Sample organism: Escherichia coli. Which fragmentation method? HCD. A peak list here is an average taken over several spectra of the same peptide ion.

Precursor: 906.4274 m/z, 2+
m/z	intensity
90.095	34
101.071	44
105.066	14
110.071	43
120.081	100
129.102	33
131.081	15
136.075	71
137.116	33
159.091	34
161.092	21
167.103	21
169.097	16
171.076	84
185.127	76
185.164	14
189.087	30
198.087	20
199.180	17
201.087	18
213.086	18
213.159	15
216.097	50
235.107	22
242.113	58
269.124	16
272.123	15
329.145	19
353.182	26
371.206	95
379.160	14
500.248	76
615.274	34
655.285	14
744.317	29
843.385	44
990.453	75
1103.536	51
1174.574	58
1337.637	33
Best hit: TSASQYALFVEDEWR(+10.01) - 0.99
Elemental formula: C75[13C]6H116N16[15N]4O27 | Explained intensity: 76% | Bonds covered: 11 of 14 | Protein match: Colicin I receptor (cirA, P17315) | Position in protein: 357-371 | Protein's organism: Escherichia coli | Residues whose order the peaks leave open: T1-S2, A3-Q5
Annotation: immonium F at 120.081; y2+ at 371.206; b2-H2O+ at 171.076; y3+ at 500.248; y1+ at 185.127; y7+ at 990.453; immonium Y at 136.075; b3-H2O+ at 242.113; y9+ at 1174.574; y8+ at 1103.536; int SQ at 216.097; y6+ at 843.385; immonium Q at 101.071; y4+ at 615.274; immonium W at 159.091; y10+ at 1337.637; b2+ at 189.087; y5+ at 744.317; int YA at 235.107; a2+ at 161.092; int SQ-H2O at 198.087; b4-H2O+ at 329.145; int SQY at 379.160